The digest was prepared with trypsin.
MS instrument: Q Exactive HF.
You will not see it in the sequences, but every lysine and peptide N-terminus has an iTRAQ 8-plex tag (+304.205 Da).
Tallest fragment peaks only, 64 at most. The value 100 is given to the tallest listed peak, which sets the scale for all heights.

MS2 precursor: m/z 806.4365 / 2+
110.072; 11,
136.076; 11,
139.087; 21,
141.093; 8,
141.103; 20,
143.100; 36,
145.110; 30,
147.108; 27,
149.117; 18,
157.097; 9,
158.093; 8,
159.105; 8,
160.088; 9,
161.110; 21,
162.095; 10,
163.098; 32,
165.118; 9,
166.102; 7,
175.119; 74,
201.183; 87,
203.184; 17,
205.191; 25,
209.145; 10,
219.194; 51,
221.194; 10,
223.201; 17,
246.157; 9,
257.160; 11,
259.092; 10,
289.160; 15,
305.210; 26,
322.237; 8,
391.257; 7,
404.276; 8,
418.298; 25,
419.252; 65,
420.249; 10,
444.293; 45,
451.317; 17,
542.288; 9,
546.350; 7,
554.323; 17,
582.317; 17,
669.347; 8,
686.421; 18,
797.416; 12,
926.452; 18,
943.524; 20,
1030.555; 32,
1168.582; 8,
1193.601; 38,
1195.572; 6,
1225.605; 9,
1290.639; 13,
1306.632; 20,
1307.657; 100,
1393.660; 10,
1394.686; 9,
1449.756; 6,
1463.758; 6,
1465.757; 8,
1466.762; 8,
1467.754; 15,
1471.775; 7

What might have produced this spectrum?
NYSGAELEGLVR
Assignment confidence: 99%

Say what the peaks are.
y1 +R 175.119; y4 +GLV 444.293; y6 +LE 686.421; y9 +GAE 943.524; y10 +S 1030.555; y11 +Y 1193.601; b1 +N 419.252; b2 +Y 582.317; b3 +S 669.347; b5 +GA 797.416; b6 +E 926.452; b8 +LE 1168.582; b9 +G 1225.605; y1-NH3 158.093; y2-NH3 257.160; a1 391.257; a2 554.323; Y immonium 136.076; cleaved tag 305.210

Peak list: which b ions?
b1, b2, b3, b5, b6, b8 and b9.